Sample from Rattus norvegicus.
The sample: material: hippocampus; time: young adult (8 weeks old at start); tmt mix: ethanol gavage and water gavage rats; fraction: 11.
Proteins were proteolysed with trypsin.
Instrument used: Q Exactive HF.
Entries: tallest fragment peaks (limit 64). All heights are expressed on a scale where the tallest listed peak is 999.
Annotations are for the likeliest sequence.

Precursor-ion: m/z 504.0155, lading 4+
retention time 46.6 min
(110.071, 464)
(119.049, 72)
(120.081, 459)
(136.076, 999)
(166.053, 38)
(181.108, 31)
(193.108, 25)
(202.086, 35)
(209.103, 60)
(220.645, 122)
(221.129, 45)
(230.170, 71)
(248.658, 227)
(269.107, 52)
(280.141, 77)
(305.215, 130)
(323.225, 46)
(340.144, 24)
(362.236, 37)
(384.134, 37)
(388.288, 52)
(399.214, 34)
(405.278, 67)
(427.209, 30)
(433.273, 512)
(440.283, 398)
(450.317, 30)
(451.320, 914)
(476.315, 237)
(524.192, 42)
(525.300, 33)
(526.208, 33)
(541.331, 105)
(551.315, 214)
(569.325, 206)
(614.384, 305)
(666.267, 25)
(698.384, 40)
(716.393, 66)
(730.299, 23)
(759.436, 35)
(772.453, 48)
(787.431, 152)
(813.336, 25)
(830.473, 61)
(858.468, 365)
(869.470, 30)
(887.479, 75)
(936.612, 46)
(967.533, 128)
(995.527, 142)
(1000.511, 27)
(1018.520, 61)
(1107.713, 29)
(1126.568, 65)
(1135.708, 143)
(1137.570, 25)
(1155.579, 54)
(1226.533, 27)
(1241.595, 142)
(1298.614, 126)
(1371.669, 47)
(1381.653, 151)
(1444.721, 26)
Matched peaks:
m/z 451.320: y1 +K[+304.2071]
m/z 614.384: y2 +Y
m/z 772.453: y4 +GT
m/z 887.479: y5 +D
m/z 1018.520: y6 +M
m/z 1155.579: y7 +H
m/z 1444.721: y10 +FAA
m/z 569.325: b2 +[+304.2071]-YT
m/z 716.393: b3 +F
m/z 787.431: b4 +A
m/z 858.468: b5 +A
m/z 995.527: b6 +H
m/z 1126.568: b7 +M
m/z 1241.595: b8 +D
m/z 1298.614: b9 +G
m/z 869.470: y5-H2O
m/z 1000.511: y6-H2O
m/z 1137.570: y7-H2O
m/z 551.315: b2-H2O
m/z 698.384: b3-H2O
m/z 1381.653: b10-H2O
m/z 440.283: a1
m/z 541.331: a2
m/z 759.436: a4
m/z 830.473: a5
m/z 967.533: a6
m/z 181.108: int(AH-CO)
m/z 209.103: int(AH)
m/z 269.107: int(HM)
m/z 280.141: int(AAH)
m/z 340.144: int(AHM)
m/z 384.134: int(HMD)
m/z 427.209: int(FAAH)
m/z 110.071: imm(H)
m/z 120.081: imm(F)
m/z 136.076: imm(Y)
m/z 305.215: tag ion
Putative peptide: [+304.2071]-YTFAAHMDGTYK[+304.2071]
Estimated probability: 99%
Other contenders: none in contention
PTMs: a TMTpro tag on the N-terminus and a TMTpro tag on K12 | Elemental formula: C80[13C]14H139N17[15N]4O25S | Error: +0.3 ppm | Matched intensity: 75% | Backbone bonds with an ion: 10 of 11 | Order not shown by the fragments: Y1-T2